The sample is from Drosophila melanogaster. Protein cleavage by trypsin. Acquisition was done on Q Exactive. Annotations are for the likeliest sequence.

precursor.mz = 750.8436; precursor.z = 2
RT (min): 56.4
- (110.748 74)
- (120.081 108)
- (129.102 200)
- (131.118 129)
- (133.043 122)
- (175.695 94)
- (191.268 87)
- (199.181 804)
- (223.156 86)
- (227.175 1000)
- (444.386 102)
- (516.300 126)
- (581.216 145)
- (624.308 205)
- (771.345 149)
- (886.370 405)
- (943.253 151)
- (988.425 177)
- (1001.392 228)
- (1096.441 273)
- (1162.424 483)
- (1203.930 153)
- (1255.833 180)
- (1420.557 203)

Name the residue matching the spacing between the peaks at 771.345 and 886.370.
A difference of 115.025 is observed; it matches asparagine (N) with deamidation, residue mass 115.027.

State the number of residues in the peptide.
The peptide has 12 residues.

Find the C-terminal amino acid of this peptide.
R (arginine).

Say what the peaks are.
  624.308 y5
  771.345 y6 +M(ox)
  886.370 y7 +N(deam)
  1001.392 y8 +D
  581.216 y9++ +C(cam)
  227.175 b2 +IL
  199.181 a2
  133.043 imm C(cam)

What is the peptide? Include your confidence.
ILLC(cam)DN(deam)M(ox)ANTYR - 0.99

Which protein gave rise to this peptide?
Male fertility factor kl5 (kl-5, Q5LJN5), residues 1300 to 1311.